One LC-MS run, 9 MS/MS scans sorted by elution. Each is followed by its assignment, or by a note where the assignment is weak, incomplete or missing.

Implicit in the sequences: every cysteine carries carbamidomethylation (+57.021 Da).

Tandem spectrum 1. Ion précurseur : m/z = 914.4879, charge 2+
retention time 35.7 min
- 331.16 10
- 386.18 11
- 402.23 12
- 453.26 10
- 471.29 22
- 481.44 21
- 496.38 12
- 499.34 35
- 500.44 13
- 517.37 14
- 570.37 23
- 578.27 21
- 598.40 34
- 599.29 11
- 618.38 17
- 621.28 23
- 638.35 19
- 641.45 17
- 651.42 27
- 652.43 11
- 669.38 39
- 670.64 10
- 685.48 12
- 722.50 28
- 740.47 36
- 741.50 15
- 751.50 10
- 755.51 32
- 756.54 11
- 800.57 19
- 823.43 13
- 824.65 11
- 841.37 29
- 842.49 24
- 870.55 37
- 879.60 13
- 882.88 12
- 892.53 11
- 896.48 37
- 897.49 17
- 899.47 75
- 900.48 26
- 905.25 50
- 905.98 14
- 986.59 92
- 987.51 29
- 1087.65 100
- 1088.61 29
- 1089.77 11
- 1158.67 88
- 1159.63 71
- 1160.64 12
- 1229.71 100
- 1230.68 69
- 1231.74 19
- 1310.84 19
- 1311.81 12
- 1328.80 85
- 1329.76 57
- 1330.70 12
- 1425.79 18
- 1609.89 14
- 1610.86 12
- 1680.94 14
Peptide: AGVTGIVAATSGSHTDALAK with an M+1 precursor
Confidence: confident, 99%
Fragment assignments: y(3) = 331.16, b(5) = 386.18, y(4) = 402.23, a(6) = 471.29, b(6)-18 = 481.44, b(6) = 499.34, b(6) M+1 = 500.44, y(5) = 517.37, a(7) = 570.37, b(7) = 598.40, b(7) M+1 = 599.29, y(6) = 618.38, a(8) = 641.45, b(8)-18 = 651.42, b(8)-18 M+1 = 652.43, b(8) = 669.38, b(9)-18 = 722.50, b(9) = 740.47, b(9) M+1 = 741.50, y(7) = 755.51, y(7) M+1 = 756.54, y(17)^2 = 800.57, b(10)-18 = 823.43, y(8) = 842.49, y(9) = 899.47, y(9) M+1 = 900.48, prec-18^2 = 905.25, y(10) = 986.59, y(10) M+1 = 987.51, y(11) = 1087.65, y(11) M+1 = 1088.61, y(12) = 1158.67, y(12) M+1 = 1159.63, y(13) = 1229.71, y(13) M+1 = 1230.68, y(14) = 1328.80, y(14) M+1 = 1329.76, b(16) = 1425.79, b(18) = 1609.89, b(18) M+1 = 1610.86, b(19) = 1680.94

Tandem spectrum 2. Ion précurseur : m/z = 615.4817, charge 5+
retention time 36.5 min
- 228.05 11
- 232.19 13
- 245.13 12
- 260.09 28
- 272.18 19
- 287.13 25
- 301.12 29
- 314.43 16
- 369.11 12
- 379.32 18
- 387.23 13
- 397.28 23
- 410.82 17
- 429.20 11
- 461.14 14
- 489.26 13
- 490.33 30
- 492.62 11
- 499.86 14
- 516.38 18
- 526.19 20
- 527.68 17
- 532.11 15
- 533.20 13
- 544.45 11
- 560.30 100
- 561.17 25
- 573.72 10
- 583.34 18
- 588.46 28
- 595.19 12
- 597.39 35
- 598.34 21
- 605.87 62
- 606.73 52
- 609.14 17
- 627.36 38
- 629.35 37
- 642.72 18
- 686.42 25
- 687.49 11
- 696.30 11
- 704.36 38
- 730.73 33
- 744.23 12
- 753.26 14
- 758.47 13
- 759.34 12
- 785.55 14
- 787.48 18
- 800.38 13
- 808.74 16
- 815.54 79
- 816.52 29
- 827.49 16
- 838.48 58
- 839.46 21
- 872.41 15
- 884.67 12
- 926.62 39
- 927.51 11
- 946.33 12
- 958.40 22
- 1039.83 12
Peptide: VCYHPCEVECNRADLDGAVSIHSVER with an M+1 precursor
Confidence: fairly confident, 85%
Alternatives: other, doubtful, 15%
Fragment assignments: a(2) = 232.19, b(2) = 260.09, y(5)^2 = 314.43, y(4) = 490.33, b(4) = 560.30, b(4) M+1 = 561.17, y(5) = 627.36, a(5) or b(15)-18^3 = 629.35, y(7) = 827.49, b(13)^2 or y(22)^3 = 838.48, y(8) = 926.62, y(8) M+1 = 927.51, b(7) = 946.33

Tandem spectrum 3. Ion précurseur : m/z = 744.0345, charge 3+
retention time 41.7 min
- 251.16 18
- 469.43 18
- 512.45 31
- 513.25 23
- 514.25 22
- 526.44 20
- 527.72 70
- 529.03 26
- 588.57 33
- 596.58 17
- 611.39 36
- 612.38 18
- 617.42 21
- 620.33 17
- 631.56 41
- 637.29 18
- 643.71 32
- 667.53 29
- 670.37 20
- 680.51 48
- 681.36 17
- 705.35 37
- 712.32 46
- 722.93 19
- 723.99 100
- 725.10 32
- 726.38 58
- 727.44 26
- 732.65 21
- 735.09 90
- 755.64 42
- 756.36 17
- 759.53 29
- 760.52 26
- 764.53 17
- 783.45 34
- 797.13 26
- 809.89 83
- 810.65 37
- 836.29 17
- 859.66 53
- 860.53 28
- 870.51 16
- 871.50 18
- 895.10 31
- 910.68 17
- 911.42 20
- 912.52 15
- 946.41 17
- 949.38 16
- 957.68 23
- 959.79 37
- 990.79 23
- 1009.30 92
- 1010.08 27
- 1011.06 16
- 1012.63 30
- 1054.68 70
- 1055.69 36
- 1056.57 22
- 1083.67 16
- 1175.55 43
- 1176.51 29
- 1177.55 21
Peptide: LVVEAVTASGEMDGDPRPTER with an M+1 precursor
Confidence: confident, 99%
Fragment assignments: b(5) = 512.45, b(11)^2 = 529.03, b(6) = 611.39, b(6) M+1 = 612.38, y(12)^2 or b(14)^2 = 680.51, b(7) = 712.32, y(13)^2 = 723.99, y(6) = 755.64, y(14)^2 = 759.53, b(8) = 783.45, y(15)^2 = 809.89, y(16)^2 = 859.66, y(7) or b(9) = 870.51, y(17)^2 = 895.10, y(18)^2 = 959.79, y(19)^2 = 1009.30

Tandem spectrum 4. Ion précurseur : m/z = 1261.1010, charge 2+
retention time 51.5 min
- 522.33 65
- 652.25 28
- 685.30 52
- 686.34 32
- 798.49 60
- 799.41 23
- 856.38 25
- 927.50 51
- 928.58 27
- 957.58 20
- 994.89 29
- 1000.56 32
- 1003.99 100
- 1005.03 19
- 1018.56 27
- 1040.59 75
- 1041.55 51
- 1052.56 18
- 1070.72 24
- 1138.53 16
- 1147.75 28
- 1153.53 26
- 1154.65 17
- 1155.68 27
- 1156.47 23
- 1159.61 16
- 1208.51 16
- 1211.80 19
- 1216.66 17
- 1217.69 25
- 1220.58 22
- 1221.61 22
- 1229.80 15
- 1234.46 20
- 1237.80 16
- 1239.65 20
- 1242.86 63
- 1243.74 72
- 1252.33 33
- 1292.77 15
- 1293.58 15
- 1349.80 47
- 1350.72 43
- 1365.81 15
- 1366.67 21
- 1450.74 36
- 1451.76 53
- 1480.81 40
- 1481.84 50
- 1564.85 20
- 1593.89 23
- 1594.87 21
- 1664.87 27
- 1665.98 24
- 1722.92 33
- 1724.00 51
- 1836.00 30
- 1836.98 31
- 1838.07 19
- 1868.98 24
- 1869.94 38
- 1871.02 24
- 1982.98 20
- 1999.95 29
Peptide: NIATDHGFTLTGHDIELYGTCGK with an M+1 precursor
Confidence: confident, 99%
Fragment assignments: y(5) = 522.33, b(6) = 652.25, y(6) = 685.30, y(7) = 798.49, y(7) M+1 = 799.41, b(8) = 856.38, y(8) = 927.50, y(8) M+1 = 928.58, b(9) = 957.58, y(9) = 1040.59, y(9) M+1 = 1041.55, b(10)-18 = 1052.56, b(10) = 1070.72, y(10) = 1155.68, y(11) = 1292.77, y(11) M+1 = 1293.58, y(12) = 1349.80, y(12) M+1 = 1350.72, b(13) = 1365.81, y(13) = 1450.74, b(14) = 1480.81, b(15) = 1593.89, b(15) M+1 = 1594.87, y(15) = 1664.87, y(15) M+1 = 1665.98, b(16) = 1722.92, b(17) = 1836.00, b(17) M+1 = 1836.98, y(17) = 1868.98

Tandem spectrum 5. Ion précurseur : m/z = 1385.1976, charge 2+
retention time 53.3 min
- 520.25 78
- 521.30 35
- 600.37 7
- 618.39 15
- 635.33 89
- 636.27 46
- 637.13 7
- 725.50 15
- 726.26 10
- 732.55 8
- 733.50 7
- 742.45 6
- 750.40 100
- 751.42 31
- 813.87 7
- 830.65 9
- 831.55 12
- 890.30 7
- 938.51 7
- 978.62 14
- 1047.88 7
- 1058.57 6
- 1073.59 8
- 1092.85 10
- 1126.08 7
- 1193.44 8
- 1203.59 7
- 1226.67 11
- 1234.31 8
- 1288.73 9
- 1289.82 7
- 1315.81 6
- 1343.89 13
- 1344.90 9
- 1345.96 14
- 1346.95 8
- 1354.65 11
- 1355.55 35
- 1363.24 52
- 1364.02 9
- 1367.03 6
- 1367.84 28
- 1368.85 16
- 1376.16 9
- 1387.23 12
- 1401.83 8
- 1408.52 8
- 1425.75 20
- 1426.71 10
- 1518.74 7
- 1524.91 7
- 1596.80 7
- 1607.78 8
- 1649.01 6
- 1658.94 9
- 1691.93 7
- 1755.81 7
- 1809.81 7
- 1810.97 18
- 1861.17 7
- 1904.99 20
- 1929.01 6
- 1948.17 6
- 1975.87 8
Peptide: TGQPANRPHTLAVGLYNLDDDMLTR with an M+1 precursor
Confidence: fairly confident, 85%
Alternatives: other, doubtful, 15%
Fragment assignments: y(4) = 520.25, y(4) M+1 = 521.30, y(5)-17 = 618.39, y(5) = 635.33, y(5) M+1 = 636.27, b(7) = 725.50, y(6)-18 = 732.55, y(6) = 750.40, y(6) M+1 = 751.42, y(8) = 978.62, y(9) = 1092.85, y(21)^2 = 1193.44, b(12)-18 = 1226.67, a(13) = 1315.81, b(13) = 1343.89, b(13) M+1 = 1344.90, y(12) = 1425.75, y(12) M+1 = 1426.71, y(13) = 1524.91, a(16) = 1649.01, b(16)-18 = 1658.94, y(15)-17 = 1691.93, y(17)-18 = 1929.01

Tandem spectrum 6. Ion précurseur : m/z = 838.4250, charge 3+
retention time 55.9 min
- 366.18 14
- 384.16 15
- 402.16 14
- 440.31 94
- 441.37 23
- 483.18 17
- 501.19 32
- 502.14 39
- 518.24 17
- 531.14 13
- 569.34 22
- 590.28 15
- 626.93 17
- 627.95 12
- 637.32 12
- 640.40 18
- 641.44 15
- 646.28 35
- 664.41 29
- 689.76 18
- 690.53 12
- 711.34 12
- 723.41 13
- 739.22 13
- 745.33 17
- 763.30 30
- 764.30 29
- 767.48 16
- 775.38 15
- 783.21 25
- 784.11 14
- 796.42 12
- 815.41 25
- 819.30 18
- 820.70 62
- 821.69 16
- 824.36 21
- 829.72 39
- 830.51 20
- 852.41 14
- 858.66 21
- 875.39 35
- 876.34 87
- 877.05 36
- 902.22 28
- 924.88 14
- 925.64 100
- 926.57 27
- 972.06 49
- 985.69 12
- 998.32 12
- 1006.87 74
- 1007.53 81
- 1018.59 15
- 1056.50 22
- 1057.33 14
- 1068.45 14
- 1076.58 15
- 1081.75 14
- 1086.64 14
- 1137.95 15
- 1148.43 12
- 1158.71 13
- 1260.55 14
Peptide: DGGGDVYVNAQALPDGVSALRPGQR with an M+1 precursor
Confidence: leaning, 65%
Alternatives: DGGGDVYVNAQ(deam)ALPDGVSALRPGQR, doubtful, 15%; DGGGDVYVN(deam)AQALPDGVSALRPGQR, doubtful, 10%; other, doubtful, 10%
Fragment assignments, taking the likeliest candidate: b(5)-18 = 384.16, b(5) = 402.16, b(6)-18 = 483.18, b(6) = 501.19, y(12)^2 = 626.93, b(7)-18 = 646.28, b(7) = 664.41, b(8)-18 = 745.33, b(8) = 763.30, y(15)^2 = 783.21, b(18)^2 = 858.66, y(17)^2 = 875.39, y(18)^2 = 924.88, y(19)^2 = 1006.87, y(20)^2 = 1056.50, b(11) = 1076.58, b(13) = 1260.55

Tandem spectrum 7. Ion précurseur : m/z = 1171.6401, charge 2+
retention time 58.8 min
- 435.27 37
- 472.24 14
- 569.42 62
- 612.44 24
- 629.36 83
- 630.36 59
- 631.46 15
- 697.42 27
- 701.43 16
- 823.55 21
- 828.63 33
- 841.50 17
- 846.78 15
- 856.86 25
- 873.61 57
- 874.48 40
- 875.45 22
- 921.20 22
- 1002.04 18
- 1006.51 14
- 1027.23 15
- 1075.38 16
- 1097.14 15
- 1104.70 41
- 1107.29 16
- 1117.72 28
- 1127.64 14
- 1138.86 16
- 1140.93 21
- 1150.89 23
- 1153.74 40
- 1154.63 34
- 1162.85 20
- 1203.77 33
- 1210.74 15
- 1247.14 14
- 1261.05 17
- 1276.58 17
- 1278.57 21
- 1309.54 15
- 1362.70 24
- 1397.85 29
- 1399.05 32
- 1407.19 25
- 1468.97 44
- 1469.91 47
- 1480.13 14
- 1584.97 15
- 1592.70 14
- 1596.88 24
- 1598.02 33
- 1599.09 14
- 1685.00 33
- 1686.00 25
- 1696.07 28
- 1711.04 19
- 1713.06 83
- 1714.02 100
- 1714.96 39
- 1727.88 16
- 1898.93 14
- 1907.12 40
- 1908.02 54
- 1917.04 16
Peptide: FMRPVIEAGHVYLAQPPLFR with an M+1 precursor
Confidence: confident, 99%
Fragment assignments: y(3) or b(3) = 435.27, y(5)-17 = 612.44, y(5) = 629.36, y(7) = 828.63, b(7) = 873.61, b(7) M+1 = 874.48, y(9) = 1104.70, b(10) = 1138.86, y(10) = 1203.77, y(12) = 1397.85, y(13) = 1468.97, y(13) M+1 = 1469.91, b(14) = 1584.97, y(14) = 1598.02, y(14) M+1 = 1599.09, b(15)-17 = 1696.07, y(15) = 1711.04, b(15) = 1713.06, b(15) M+1 = 1714.02, y(17) = 1907.12, y(17) M+1 = 1908.02

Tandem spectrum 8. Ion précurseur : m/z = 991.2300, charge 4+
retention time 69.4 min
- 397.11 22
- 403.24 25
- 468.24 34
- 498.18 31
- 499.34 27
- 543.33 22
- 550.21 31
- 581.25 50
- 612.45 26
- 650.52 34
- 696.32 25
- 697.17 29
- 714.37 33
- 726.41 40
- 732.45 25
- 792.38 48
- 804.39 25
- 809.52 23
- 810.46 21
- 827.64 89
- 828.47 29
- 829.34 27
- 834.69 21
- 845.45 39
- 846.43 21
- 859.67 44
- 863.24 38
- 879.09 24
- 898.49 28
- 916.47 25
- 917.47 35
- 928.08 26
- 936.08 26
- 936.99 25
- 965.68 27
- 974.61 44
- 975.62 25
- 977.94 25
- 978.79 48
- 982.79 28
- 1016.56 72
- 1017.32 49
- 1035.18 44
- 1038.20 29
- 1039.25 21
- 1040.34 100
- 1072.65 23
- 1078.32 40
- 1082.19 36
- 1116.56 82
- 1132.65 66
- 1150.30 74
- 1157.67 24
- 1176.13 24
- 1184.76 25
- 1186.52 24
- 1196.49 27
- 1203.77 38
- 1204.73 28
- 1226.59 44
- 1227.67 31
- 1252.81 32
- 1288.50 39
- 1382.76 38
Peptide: IATETTDLADGDLAALNNSFGFGGHN(deam)VTLAFTNQHATR
Confidence: tentative, 60%
Alternatives: IATETTDLADGDLAALNNSFGFGGHNVTLAFTN(deam)QHATR, doubtful, 10%; other, doubtful, 30%
Fragment assignments, taking the likeliest candidate: y(5) = 612.45, y(6) = 726.41, b(7) = 732.45, y(7)-18 = 809.52, y(7) = 827.64, y(7) M+1 = 828.47, y(15)^2 = 834.69, b(8) = 845.45, b(8) M+1 = 846.43, y(16)^2 = 863.24, b(9)-18 = 898.49, b(9) = 916.47, y(8) = 974.61, y(8) M+1 = 975.62, y(28)^3 = 977.94, y(29)^3 = 1016.56, y(20)^2 = 1082.19, y(22)^2 = 1196.49, b(12) = 1203.77, b(12) M+1 = 1204.73, y(35)^3 = 1226.59, y(23)^2 = 1252.81, y(24)^2 = 1288.50

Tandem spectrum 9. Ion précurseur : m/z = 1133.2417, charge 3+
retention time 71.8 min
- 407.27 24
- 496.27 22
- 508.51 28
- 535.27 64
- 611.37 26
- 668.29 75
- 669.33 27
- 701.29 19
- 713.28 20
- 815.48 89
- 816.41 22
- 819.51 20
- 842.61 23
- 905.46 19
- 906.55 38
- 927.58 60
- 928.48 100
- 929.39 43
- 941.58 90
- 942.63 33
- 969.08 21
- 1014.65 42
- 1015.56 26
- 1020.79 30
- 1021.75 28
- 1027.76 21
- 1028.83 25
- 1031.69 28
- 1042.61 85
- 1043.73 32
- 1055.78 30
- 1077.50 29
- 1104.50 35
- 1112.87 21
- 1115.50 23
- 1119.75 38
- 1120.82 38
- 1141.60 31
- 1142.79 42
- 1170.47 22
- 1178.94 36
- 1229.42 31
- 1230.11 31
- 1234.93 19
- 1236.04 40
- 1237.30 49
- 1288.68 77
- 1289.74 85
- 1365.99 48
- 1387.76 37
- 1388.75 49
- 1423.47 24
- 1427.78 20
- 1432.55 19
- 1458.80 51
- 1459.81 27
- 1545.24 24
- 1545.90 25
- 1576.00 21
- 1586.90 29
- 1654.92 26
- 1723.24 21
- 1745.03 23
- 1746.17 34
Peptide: KDAGYPPLVTPSSQIVGTQAVFNVLM(ox)GN(deam)GEYK
Confidence: fairly confident, 95%
Fragment assignments: y(4) = 496.27, b(5) = 535.27, y(5) = 611.37, y(6) = 668.29, y(6) M+1 = 669.33, y(7) = 815.48, y(7) M+1 = 816.41, b(8) = 842.61, b(18)^2 = 906.55, y(8) = 928.48, y(8) M+1 = 929.39, b(9) = 941.58, b(9) M+1 = 942.63, b(10) = 1042.61, b(10) M+1 = 1043.73, b(21)^2 = 1055.78, y(10) = 1141.60, y(22)^2 = 1178.94, y(23)^2 = 1229.42, b(24)^2 = 1236.04, y(11) = 1288.68, b(26)^2 = 1365.99, y(12) = 1387.76, y(27)-18^2 = 1423.47, y(27)^2 = 1432.55, y(13) = 1458.80, y(13) M+1 = 1459.81, b(30)^2 = 1545.24, y(14) = 1586.90, y(16) = 1745.03

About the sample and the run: Sample organism: Cutibacterium granulosum DSM 20700. Cleavage enzyme: trypsin. Tandem mass spectra were obtained on Orbitrap Fusion Lumos by means of CID fragmentation. Expect fragment mass errors of up to 0.5 m/z.